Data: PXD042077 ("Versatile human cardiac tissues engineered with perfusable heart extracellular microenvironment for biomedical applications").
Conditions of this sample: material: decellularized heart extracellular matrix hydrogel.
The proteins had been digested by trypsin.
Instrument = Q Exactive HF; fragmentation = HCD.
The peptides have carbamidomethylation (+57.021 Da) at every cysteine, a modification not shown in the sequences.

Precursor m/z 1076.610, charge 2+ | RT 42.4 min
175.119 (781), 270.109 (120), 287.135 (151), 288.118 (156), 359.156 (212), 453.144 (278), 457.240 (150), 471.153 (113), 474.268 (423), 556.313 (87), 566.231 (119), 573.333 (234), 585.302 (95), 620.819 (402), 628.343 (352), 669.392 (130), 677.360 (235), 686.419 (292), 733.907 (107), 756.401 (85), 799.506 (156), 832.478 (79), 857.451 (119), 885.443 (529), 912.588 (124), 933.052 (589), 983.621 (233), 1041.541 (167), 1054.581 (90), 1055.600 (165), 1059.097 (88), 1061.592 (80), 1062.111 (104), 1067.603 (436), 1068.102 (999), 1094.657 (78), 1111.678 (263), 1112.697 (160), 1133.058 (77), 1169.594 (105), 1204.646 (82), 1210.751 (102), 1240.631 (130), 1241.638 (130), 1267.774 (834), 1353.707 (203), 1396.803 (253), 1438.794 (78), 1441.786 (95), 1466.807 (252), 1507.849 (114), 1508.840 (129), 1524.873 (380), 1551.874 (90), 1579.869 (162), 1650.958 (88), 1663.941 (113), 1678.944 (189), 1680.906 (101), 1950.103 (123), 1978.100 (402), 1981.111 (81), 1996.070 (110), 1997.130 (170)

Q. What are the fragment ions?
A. 175.119 [y1] | 270.109 [b3-H2O] | 287.135 [y2-NH3] | 288.118 [b3] | 359.156 [b4] | 457.240 [y4-NH3] | 474.268 [y4] | 556.313 [y5-NH3] | 573.333 [y5] | 585.302 [b11^2] | 620.819 [b12^2] | 628.343 [b6] | 669.392 [y6-NH3] | 677.360 [b13^2] | 686.419 [y6] | 733.907 [b14^2] | 756.401 [b7] | 799.506 [y7] | 832.478 [y15-NH3^2] | 857.451 [a8] | 885.443 [b8] | 912.588 [y8] | 933.052 [y17^2] | 983.621 [y9] | 1041.541 [b10] | 1067.603 [parent-H2O^2] | 1068.102 [parent-NH3^2] | 1094.657 [y10-NH3] | 1111.678 [y10] | 1169.594 [b11] | 1210.751 [y11] | 1240.631 [b12] | 1241.638 [b12+i] | 1267.774 [y12] | 1353.707 [b13] | 1396.803 [y13] | 1438.794 [a14] | 1466.807 [b14] | 1507.849 [y14-NH3] | 1508.840 [y14-NH3+i] | 1524.873 [y14] | 1579.869 [b15] | 1650.958 [a16] | 1663.941 [y15-NH3] | 1678.944 [b16] | 1950.103 [a19] | 1978.100 [b19]

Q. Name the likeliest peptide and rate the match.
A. ASEALRQEGVQALILVGLER
Confidence: very strong

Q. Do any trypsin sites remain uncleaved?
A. The chain stayed uncut after R6, which makes 1.